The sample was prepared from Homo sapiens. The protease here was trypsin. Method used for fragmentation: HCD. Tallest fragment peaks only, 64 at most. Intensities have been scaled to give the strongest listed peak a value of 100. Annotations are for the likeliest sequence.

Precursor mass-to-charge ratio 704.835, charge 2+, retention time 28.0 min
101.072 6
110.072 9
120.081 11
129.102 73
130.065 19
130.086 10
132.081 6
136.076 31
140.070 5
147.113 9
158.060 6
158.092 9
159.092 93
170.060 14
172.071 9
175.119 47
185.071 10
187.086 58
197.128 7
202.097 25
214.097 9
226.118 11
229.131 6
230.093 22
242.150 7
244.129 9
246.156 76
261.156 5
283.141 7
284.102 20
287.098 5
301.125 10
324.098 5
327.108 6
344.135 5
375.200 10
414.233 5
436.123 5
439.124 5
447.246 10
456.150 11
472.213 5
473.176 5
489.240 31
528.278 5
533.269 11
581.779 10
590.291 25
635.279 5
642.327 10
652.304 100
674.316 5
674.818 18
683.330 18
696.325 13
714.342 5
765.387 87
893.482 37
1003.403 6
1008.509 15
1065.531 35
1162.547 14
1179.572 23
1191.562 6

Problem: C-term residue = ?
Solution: That is arginine (R).

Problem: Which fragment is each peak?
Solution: y1 175.119, y2 246.156, y3 375.200, y4 489.240, y5 652.304, y6 765.387, y7 893.482, y7 2+ 447.246, y8 1008.509, y9 1065.531, y9 2+ 533.269, y10 1179.572, y10 2+ 590.291, b1 230.093, b2 344.135, y1-NH3 158.092, y2-NH3 229.131, y4-NH3 472.213, y5-NH3 635.279, y10-NH3 1162.547, y10-NH3 2+ 581.779, b2-NH3 327.108, a1 202.097, precursor-NH3 2+ 696.325, NG internal 172.071, DK internal 244.129, NGD internal 287.098, GDKL internal 414.233, imm Y 136.076, imm W 159.092

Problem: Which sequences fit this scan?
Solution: [Carbamyl]-WNGDKLYNEAR (secure)